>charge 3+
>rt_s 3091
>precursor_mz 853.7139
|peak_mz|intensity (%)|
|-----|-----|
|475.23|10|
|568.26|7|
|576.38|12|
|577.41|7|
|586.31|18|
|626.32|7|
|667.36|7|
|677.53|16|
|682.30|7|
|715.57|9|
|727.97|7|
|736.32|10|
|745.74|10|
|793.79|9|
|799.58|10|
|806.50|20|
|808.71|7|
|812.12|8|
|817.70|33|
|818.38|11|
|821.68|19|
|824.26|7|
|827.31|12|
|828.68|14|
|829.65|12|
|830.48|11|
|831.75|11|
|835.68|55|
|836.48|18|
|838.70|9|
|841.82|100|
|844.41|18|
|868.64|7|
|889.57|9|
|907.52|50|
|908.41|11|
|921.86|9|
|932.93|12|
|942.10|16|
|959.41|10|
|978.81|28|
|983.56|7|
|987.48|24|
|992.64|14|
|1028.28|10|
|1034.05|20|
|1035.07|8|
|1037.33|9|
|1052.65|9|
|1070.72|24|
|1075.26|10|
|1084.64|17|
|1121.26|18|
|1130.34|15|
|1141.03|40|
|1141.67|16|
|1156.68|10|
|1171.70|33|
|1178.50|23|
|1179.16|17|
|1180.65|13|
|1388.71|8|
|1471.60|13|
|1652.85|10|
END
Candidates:
  AQTWVNEDGEEETYTETTTIGGK	0.99
Formula: C108H163N27O45
Explained intensity: 55%
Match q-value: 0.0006
From protein: ABC-type glycerol-3-phosphate transport system, substrate-binding protein (SAMN02745229_00490, A0A1M5T5D0)
Residues: 662-684
Neutral mass: 2558.120 Da
Fragment matches: 475.23 -> y5, 568.26 -> b5-18, 576.38 -> y6, 586.31 -> b5 or y11^2, 677.53 -> y7, 682.30 -> b6-18, 715.57 -> y13^2, 736.32 -> b13-18^2, 745.74 -> b13^2, 799.58 -> y15-18^2, 806.50 -> y8, 808.71 -> y15^2, 817.70 -> b14-18^2, 827.31 -> b14^2, 868.64 -> b15-18^2, 889.57 -> y9-18, 907.52 -> y9, 908.41 -> y9 iso1, 932.93 -> b16-18^2, 942.10 -> b16^2, 987.48 -> y18^2, 992.64 -> b17^2, 1034.05 -> b18-18^2, 1037.33 -> y19^2, 1052.65 -> y10-18, 1070.72 -> y10, 1084.64 -> b19-18^2, 1121.26 -> y20-18^2, 1130.34 -> y20^2 or b10, 1141.03 -> b20-18^2, 1171.70 -> y11, 1178.50 -> b21^2, 1180.65 -> y21^2, 1388.71 -> b12, 1652.85 -> b14

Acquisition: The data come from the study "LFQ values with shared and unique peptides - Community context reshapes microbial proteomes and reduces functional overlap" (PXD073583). Recorded for this sample: medium: YCFA medium. For digestion, trypsin was used. Peptide fragmentation: CID. Fragment m/z values are accurate only to about 0.5.